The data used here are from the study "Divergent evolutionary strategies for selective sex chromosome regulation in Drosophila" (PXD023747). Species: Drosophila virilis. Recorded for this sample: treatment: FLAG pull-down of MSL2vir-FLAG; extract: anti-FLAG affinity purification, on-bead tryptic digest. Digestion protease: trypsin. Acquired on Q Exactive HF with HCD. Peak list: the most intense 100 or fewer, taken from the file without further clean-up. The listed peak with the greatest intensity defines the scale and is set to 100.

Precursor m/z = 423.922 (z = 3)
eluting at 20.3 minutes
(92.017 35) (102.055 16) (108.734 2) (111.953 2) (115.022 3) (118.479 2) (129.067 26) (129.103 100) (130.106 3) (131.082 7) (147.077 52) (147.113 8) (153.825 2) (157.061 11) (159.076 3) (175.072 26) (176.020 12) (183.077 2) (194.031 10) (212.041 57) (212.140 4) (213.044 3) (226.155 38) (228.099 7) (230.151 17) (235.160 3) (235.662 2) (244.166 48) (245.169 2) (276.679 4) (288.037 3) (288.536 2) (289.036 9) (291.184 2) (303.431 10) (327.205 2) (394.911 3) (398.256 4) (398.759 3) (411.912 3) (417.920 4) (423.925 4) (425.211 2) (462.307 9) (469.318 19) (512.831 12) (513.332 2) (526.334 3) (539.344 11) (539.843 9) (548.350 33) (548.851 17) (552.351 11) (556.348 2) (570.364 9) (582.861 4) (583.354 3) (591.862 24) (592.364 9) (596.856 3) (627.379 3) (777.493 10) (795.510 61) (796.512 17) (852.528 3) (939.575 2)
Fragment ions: 129.103 is y(1)-H2O, 130.106 is y(1)-H2O isotope, 131.082 is int(SA-CO), 147.077 is a(2), 147.113 is y(1), 157.061 is b(2)-H2O, 159.076 is int(SA), 175.072 is b(2), 212.140 is int(TK-H2O), 226.155 is y(2)-H2O, 228.099 is b(3)-H2O, 230.151 is int(TK), 235.160 is y(4)^2+, 244.166 is y(2), 245.169 is y(2) isotope, 276.679 is y(5)-H2O^2+, 327.205 is int(TKP), 394.911 is y(11)^3+, 398.256 is y(7)^2+, 398.759 is y(7)^2+ isotope, 417.920 is precursor-H2O^3+, 423.925 is precursor^3+, 462.307 is y(8)^2+, 469.318 is y(4), 512.831 is y(9)^2+, 513.332 is y(9)^2+ isotope, 539.344 is y(10)-H2O^2+, 539.843 is y(10)-H2O^2+ isotope, 548.350 is y(10)^2+, 548.851 is y(10)^2+ isotope, 552.351 is y(5)-H2O, 570.364 is y(5), 582.861 is y(11)-H2O^2+, 583.354 is y(11)-NH3^2+, 591.862 is y(11)^2+, 592.364 is y(11)^2+ isotope, 777.493 is y(7)-H2O, 795.510 is y(7), 796.512 is y(7) isotope
Peptide: SSATKPKTPKPK
Certainty: 0.99
PTMs: none
Molecular formula: C56H100N16O17
Residues whose order the peaks leave open: P6-K7, P9-K10